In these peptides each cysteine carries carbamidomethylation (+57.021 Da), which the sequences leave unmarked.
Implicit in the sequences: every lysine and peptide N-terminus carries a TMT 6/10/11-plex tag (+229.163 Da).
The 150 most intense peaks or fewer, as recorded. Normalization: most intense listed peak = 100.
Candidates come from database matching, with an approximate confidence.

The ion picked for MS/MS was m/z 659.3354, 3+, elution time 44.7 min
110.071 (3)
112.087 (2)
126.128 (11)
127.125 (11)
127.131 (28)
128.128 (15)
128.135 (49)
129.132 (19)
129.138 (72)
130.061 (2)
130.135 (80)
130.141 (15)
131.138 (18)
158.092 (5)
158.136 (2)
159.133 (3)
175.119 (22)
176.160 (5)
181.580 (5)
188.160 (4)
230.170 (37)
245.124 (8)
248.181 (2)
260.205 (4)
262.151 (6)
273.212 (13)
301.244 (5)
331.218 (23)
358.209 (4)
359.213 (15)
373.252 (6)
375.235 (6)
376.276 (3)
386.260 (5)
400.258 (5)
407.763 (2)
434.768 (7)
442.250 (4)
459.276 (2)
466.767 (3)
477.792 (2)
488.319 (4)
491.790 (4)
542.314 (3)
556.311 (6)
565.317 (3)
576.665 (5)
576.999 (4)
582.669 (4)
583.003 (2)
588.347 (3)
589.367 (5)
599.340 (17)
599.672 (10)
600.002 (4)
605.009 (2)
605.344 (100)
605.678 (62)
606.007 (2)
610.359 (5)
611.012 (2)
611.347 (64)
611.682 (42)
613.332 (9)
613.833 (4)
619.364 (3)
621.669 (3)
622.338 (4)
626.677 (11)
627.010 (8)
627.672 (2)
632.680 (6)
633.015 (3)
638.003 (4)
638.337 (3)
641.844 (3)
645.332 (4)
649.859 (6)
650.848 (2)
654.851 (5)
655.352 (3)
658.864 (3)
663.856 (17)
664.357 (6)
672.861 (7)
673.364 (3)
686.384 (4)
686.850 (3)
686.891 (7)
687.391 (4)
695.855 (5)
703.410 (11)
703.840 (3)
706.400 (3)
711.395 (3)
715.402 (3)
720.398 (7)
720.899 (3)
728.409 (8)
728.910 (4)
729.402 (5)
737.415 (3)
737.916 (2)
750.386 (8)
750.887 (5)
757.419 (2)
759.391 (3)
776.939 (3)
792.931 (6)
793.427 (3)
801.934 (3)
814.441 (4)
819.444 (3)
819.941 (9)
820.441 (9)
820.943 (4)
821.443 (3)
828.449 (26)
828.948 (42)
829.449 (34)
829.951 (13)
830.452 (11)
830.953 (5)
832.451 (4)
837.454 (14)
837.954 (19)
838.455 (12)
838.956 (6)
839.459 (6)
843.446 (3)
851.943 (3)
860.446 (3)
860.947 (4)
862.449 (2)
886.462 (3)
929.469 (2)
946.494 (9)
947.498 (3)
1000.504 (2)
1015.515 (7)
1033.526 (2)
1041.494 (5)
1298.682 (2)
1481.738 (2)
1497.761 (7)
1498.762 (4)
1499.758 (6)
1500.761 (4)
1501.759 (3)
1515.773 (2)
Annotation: {"112.087": "immonium R-NH3", "126.128": "tag reporter", "127.125": "tag reporter", "127.131": "tag reporter", "128.128": "tag reporter", "128.135": "tag reporter", "129.132": "tag reporter", "129.138": "tag reporter", "130.135": "tag reporter", "130.141": "tag reporter", "131.138": "tag reporter", "158.092": "y1-NH3", "175.119": "y1", "230.170": "whole tag", "245.124": "y2-NH3", "262.151": "y2", "331.218": "a1", "358.209": "y3-NH3", "359.213": "b1", "375.235": "y3", "442.250": "b2-CH4SO", "466.767": "b4-H3PO4++", "488.319": "y4", "589.367": "y5", "626.677": "prec-H3PO4+++", "627.010": "prec-H3PO4+++ 13C", "638.003": "prec-CH4SO+++", "638.337": "prec-CH4SO+++ 13C", "645.332": "b7-H3PO4++", "686.384": "y6-NH3", "686.891": "y10-H3PO4++", "687.391": "y10-H3PO4++ 13C", "695.855": "b8-H3PO4++", "703.410": "y6", "814.441": "y7-H2O", "832.451": "y7", "929.469": "y8-NH3", "946.494": "y8", "947.498": "y8 13C", "1015.515": "y9-H3PO4"}
Candidate: EM[Oxidation]KS[Phospho]NENTIISR
Confidence in the match: very high, 99%
Other contenders: none close
Matched intensity: 39% | Backbone bonds with an ion: 9 of 11 | Measured neutral mass: 1974.984 Da

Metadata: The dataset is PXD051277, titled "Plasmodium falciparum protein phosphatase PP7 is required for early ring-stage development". Sample origin: Plasmodium falciparum 3D7. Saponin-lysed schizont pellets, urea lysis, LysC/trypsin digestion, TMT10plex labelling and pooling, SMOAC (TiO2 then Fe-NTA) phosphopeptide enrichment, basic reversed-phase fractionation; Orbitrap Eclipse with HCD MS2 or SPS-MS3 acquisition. Sample details: strain: 3D7 DiCre PP7-HA:loxP; material: schizonts (saponin-lysed parasite pellet); medium: RPMI 1640 with Albumax II in human erythrocytes; extract: SMOAC phosphopeptide enrichment, basic reversed-phase fractionation; tmt channels: vehicle (DMSO) vs rapamycin-induced PP7 disruption, 5 each; fraction: fraction 4. The proteins had been digested by trypsin. Mass spectrometer Orbitrap Eclipse, fragmentation HCD.